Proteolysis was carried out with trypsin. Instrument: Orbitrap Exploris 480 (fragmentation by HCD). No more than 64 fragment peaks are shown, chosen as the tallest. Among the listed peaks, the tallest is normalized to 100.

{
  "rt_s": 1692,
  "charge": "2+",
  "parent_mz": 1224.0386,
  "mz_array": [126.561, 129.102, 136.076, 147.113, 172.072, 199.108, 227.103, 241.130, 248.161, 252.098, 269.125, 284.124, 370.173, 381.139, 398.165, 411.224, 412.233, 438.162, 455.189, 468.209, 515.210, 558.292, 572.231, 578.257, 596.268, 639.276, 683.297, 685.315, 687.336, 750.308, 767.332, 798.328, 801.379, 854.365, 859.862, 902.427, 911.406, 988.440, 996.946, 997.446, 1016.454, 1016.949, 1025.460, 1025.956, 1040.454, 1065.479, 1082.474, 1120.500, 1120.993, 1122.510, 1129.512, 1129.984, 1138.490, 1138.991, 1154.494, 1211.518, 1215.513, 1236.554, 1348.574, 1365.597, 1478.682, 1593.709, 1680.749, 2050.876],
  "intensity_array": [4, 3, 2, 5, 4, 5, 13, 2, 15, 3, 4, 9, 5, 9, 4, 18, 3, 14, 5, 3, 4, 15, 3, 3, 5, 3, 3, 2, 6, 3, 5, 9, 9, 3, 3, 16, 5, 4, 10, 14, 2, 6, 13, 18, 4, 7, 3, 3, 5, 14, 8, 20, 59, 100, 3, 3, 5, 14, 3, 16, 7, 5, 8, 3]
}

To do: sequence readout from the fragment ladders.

A neutral mass of 2446.063 Da follows from the precursor at m/z 1224.0386 with charge 2+.

y ladder from the C-terminus, baseline water + proton = 19.018:
y1 147.113: +128.095 = K
y2 248.161: +101.048 = T
y3 411.224: +163.063 = Y
y4 558.292: +147.068 = F
y5 687.336: +129.044 = E
y6 801.379: +114.043 = N
y7 902.427: +101.048 = T
y9 1122.510: +220.083 = possibly G + Y (order not shown)
y10 1236.554: +114.044 = N
y11 1365.597: +129.043 = E
y12 1478.682: +113.085 = L/I
y13 1593.709: +115.027 = D
y14 1680.749: +87.040 = S
From the last y ion to the intact peptide (MH+): 766.32 = unidentified residues

b ions, from the N-terminus, starting at a proton (1.007):
b2 172.072: +171.065 = possibly G + N (order not shown)
b3 269.125: +97.053 = P
b4 398.165: +129.040 = E
b5 455.189: +57.024 = G
b7 639.276: +184.087 = possibly P + S (order not shown)
b8 767.332: +128.056 = Q
b9 854.365: +87.033 = S
b11 1082.474: +228.109 = possibly D + L/I, or E + V, or M + P (order not shown)
b12 1211.518: +129.044 = E

That gives (171.065 Da)PEG(184.087 Da)QSDLEN(220.083 Da)TNEFYTK; these steps do not settle the rest. Each L may be isoleucine.

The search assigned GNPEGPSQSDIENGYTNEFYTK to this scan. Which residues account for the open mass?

171.065 = GN (calculated 171.064)
184.087 = PS (calculated 184.085)
220.083 = GY (calculated 220.085)
Whole peptide: calculated 2446.056 Da, measured 2446.063.

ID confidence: 0.99
Assignments: y1-H2O (129.102), imm(Y) (136.076), y1 (147.113), b2 (172.072), PE-CO internal (199.108), PE internal (227.103), a3 (241.130), y2 (248.161), b3-NH3 (252.098), b3 (269.125), PEG internal (284.124), a4 (370.173), b4-NH3 (381.139), b4 (398.165), y3 (411.224), b5-NH3 (438.162), b5 (455.189), PEGPS internal (468.209), PSQSD internal (515.210), y4 (558.292), PEGPSQ internal (596.268), b7 (639.276), y11²⁺ (683.297), y5 (687.336), b8-NH3 (750.308), b8 (767.332), y6 (801.379), b9 (854.365), y7 (902.427), y17-NH3²⁺ (988.440), y17²⁺ (996.946), y17²⁺ iso1 (997.446), y18-H2O²⁺ (1016.454), y18-NH3²⁺ (1016.949), y18²⁺ (1025.460), y18²⁺ iso1 (1025.956), b11 (1082.474), y9 (1122.510), y20-NH3²⁺ (1129.984), b12 (1211.518), precursor-NH3²⁺ (1215.513), y10 (1236.554), y11-NH3 (1348.574), y11 (1365.597), y12 (1478.682), y13 (1593.709), y14 (1680.749)